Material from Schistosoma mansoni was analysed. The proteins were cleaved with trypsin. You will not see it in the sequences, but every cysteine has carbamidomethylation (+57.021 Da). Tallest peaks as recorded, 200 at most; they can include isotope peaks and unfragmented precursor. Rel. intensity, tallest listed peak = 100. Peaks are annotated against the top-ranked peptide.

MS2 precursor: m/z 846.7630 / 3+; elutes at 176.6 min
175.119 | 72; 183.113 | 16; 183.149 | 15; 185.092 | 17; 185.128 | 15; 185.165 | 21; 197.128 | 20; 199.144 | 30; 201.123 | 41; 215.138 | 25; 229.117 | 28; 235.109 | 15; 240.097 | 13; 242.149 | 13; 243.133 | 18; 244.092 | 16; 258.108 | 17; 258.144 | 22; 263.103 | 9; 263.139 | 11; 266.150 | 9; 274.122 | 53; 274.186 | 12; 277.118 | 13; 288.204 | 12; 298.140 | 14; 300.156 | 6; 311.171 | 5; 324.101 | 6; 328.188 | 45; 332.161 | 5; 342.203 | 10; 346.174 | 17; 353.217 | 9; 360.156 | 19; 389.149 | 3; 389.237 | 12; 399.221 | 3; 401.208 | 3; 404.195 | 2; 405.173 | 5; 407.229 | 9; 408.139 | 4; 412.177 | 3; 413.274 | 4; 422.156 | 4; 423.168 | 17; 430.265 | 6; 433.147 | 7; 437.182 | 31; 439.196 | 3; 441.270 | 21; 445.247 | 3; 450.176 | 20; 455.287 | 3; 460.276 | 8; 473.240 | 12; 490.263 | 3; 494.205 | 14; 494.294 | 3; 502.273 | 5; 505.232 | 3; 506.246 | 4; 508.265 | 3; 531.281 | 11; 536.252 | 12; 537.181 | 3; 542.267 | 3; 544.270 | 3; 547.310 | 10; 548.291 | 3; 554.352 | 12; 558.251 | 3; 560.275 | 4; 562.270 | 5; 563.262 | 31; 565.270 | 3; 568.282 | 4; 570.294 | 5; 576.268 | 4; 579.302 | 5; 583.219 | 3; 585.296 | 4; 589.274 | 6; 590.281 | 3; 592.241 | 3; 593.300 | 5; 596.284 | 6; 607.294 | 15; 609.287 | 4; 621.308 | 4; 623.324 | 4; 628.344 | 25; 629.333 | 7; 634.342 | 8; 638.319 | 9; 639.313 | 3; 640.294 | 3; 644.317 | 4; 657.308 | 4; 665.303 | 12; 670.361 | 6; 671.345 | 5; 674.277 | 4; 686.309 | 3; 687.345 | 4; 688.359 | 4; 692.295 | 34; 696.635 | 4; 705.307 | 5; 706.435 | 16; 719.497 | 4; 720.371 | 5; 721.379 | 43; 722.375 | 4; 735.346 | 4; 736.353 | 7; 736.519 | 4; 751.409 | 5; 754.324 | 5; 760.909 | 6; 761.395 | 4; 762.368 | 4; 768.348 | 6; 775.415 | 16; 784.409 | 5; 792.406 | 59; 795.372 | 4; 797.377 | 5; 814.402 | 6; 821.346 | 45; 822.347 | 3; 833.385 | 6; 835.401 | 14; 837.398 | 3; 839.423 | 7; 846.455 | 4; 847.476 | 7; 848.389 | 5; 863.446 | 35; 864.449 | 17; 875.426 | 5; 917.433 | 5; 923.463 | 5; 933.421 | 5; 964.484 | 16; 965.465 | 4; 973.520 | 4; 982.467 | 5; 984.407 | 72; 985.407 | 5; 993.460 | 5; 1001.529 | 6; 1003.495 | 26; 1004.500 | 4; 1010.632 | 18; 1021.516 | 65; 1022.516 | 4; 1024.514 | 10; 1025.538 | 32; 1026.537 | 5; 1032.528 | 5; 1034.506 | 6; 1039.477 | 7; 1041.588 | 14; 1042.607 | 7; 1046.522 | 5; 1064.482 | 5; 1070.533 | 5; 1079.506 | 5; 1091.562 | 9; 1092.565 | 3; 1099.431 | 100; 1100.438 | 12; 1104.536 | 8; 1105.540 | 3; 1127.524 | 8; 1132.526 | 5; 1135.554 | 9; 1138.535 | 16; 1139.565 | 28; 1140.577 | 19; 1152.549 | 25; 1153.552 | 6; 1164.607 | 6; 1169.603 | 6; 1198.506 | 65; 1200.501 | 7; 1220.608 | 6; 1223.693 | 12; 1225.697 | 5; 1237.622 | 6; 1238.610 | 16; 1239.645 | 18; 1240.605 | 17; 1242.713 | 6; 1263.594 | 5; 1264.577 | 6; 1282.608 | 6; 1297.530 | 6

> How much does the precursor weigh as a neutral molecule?
A neutral mass of 2537.267 Da follows from (m/z − 1.00728) × 3.

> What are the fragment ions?
175.119 → y1
199.144 → b2
328.188 → b3
342.203 → int VEI
360.156 → int PFD
389.149 → int ICD
408.139 → int DYE
413.274 → a4
422.156 → int YEE
433.147 → y3-NH3
441.270 → b4
450.176 → y3
455.287 → int VEIL
473.240 → int PFDL
537.181 → int DYEE
554.352 → b5
563.262 → y4
640.294 → y10-H2O²⁺
692.295 → y5
821.346 → y6
822.347 → y6 isotope
984.407 → y7
985.407 → y7 isotope
1041.588 → b9
1099.431 → y8
1100.438 → y8 isotope
1198.506 → y9
1223.693 → b11-H2O

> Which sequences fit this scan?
{"VVEILKPFDLSVVDYEEICDR": 0.99}

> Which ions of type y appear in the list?
y1, y3, y4, y5, y6, y7, y8 and y9.

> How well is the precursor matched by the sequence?
Using the theoretical m/z of 846.7647, one obtains an error of -2.0 ppm.

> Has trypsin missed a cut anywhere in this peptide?
Missed cleavages: none.